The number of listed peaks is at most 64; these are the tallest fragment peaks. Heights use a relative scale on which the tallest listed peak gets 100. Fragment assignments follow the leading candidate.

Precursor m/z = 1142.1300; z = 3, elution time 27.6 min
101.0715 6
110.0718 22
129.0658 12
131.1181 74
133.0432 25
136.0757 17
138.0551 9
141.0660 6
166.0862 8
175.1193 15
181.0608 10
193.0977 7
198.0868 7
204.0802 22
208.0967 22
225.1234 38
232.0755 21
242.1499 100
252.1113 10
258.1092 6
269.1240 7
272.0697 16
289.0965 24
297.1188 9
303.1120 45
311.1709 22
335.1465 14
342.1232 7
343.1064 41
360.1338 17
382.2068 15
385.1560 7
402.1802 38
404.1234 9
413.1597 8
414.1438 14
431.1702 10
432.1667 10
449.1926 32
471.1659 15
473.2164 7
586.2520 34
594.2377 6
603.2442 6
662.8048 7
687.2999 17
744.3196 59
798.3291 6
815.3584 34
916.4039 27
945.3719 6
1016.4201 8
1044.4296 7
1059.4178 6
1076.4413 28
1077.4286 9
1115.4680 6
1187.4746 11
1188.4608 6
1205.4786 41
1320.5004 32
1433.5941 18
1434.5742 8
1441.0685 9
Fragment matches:
y1+ +R 175.12
y2+ +C(+57.02) 335.15
y3+ +N 449.19
y4+ +H 586.25
y5+ +T 687.30
y6+ +G 744.32
y7+ +A 815.36
y8+ +T 916.40
y9+ +C(+57.02) 1076.44
y10+ +E 1205.48
y10++ 603.24
y11+ +D 1320.50
y12+ +I 1433.59
y24++ 1441.07
b2+ +IQ 242.15
b3+ +C(+57.02) 402.18
b4+ +A 473.22
y3-NH3+ 432.17
y7-NH3+ 798.33
y9-NH3+ 1059.42
y10-H2O+ 1187.47
y10-NH3+ 1188.46
y10-H2O++ 594.24
b2-NH3+ 225.12
b3-NH3+ 385.16
b18-NH3++ 1044.43
int(AG) 129.07
int(C(+57.02)A-CO) 204.08
int(C(+57.02)A) 232.08
int(HN) 252.11
int(EQ) 258.11
int(QC(+57.02)) 289.10
int(C(+57.02)AA) 303.11
int(QC(+57.02)A) 360.13
int(C(+57.02)QD) 404.12
int(QC(+57.02)AA) 431.17
Q immonium 101.07
H immonium 110.07
C(cam) immonium 133.04
Y immonium 136.08
ID: IQC(+57.02)AAGYEQSEHN(+0.98)VC(+57.02)QDIDEC(+57.02)TAGTHNC(+57.02)R (prob. 55%); IQC(+57.02)AAGYEQSEHNVC(+57.02)Q(+0.98)DIDEC(+57.02)TAGTHNC(+57.02)R (prob. 20%); IQC(+57.02)AAGYEQ(+0.98)SEHNVC(+57.02)QDIDEC(+57.02)TAGTHNC(+57.02)R (prob. 15%)
Source protein: EGF-containing fibulin-like extracellular matrix protein 1 (EFEMP1, Q12805); Organism: Homo sapiens

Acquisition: Sample species: Homo sapiens. Sample conditions: strain: HUVEC (primary human umbilical vein endothelial cells); material: cell culture supernatant (secretome); treatment: interleukin-1 beta; method: shotgun LC-MS/MS, Q Exactive. The sample was digested using trypsin. The data were collected using HCD fragmentation.